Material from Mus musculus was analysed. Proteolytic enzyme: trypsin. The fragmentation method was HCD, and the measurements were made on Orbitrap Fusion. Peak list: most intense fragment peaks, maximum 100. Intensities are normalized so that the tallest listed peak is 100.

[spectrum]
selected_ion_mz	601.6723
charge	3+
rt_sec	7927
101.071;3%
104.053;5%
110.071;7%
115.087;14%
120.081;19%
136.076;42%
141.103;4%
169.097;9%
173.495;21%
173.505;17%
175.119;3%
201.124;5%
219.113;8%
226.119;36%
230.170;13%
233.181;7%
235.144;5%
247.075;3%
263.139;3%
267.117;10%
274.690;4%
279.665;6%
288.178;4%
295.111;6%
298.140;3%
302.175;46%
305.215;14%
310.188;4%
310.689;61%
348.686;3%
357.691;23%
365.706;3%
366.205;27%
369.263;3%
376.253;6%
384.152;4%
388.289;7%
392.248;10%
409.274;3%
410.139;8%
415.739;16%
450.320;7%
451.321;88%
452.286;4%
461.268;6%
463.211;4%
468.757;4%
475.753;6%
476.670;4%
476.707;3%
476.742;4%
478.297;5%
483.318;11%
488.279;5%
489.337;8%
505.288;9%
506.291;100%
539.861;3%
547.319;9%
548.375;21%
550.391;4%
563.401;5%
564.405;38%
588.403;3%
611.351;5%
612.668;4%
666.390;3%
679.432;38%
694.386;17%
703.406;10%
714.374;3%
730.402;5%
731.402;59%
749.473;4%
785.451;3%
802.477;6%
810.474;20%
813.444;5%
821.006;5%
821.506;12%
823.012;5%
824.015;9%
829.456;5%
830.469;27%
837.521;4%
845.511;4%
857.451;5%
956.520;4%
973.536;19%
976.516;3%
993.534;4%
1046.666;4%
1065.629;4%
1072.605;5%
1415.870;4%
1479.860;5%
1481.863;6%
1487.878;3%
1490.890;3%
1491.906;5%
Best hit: [+304.2071]-SNPQVYMDIK[+304.2071] (high)
PTMs: a TMTpro tag on the N-terminus and a TMTpro tag on K10 | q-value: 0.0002 | Protein: Peptidyl-prolyl cis-trans isomerase E (Ppie, Q9QZH3) | Protein positions: 138-147 | Residues whose order the peaks leave open: P3-Q4
Ion assignments: 101.07 [imm. Q] | 104.05 [imm. M] | 136.08 [imm. Y] | 226.12 [int. PQ] | 235.14 [int. VY-28] | 247.08 [int. MD] | 263.14 [int. VY] | 267.12 [int. YM-28] | 295.11 [int. YM] | 305.22 [tag ion] | 392.25 [b1] | 410.14 [int. YMD] | 451.32 [y1] | 478.30 [a2] | 488.28 [b2-18] | 506.29 [b2] | 564.41 [y2] | 679.43 [y3] | 703.41 [a4] | 714.37 [b4-17] | 731.40 [b4] | 802.48 [a5] | 810.47 [y4] | 813.44 [b5-17] | 830.47 [b5] | 973.54 [y5] | 976.52 [b6-17] | 993.53 [b6] | 1072.61 [y6]
Further peaks fit a co-eluting peptide: [+304.2071]-AGNFYVPAEPK[+304.2071]/3 at m/z 601.01, with 547.32 [b3] | 548.38 [y2] | 694.39 [b4] | 845.51 [y5] | 857.45 [b5] | 956.52 [b6]